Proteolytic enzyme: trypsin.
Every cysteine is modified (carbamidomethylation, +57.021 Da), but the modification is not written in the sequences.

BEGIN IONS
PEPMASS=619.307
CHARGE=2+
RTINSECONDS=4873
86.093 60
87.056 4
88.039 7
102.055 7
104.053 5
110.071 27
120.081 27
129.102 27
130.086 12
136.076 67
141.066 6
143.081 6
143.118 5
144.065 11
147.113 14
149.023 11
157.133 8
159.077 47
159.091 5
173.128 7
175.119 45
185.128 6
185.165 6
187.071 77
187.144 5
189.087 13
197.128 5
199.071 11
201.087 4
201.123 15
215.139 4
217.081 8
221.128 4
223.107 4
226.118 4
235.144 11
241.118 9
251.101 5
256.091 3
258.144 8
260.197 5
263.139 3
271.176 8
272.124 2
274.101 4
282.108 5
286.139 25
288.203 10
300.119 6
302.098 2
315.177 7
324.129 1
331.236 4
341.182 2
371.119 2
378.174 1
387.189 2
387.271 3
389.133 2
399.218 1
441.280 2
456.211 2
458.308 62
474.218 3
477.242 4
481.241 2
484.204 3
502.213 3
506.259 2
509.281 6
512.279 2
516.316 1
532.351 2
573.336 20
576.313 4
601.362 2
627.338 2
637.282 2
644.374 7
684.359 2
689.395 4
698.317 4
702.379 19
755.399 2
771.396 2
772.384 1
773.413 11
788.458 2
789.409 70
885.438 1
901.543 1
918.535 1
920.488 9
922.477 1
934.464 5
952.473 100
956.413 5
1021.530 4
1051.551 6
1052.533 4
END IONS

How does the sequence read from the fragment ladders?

Precursor: m/z 619.307; charge: 2+; neutral mass: 1236.599 Da.

Stepping through the y ions from the C-terminus, beginning from water plus a proton (19.018):
y1 175.119: +156.101 = R
y2 288.203: +113.084 = L/I
y3 387.271: +99.068 = V
y4 516.316: +129.045 = E
y5 644.374: +128.058 = Q
y6 773.413: +129.039 = E
y7 920.488: +147.075 = F
y8 1021.530: +101.042 = T
Gap between the last y ion and the whole peptide (MH+): 216.08 = a gap consistent with D + T, or E + S

That gives [216.08 Da]TFEQEVLR; these steps do not settle the rest. Read L as L or I.

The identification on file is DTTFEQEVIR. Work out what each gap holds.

The gap of 216.08 is DT, calculated 216.075.
The whole peptide comes to 1236.599 Da, against 1236.599 measured.

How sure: 0.99
Fragment ions:
y_1 175.119
y_2 288.203
y_3 387.271
y_4 516.316
y_5 644.374
y_6 773.413
y_7 920.488
y_8 1021.530
b_2 217.081
y_2-NH3 271.176
y_6-H2O 755.399
b_2-H2O 199.071
b_3-H2O 300.119
a_1 88.039
a_2 189.087
imm(E) 102.055
imm(F) 120.081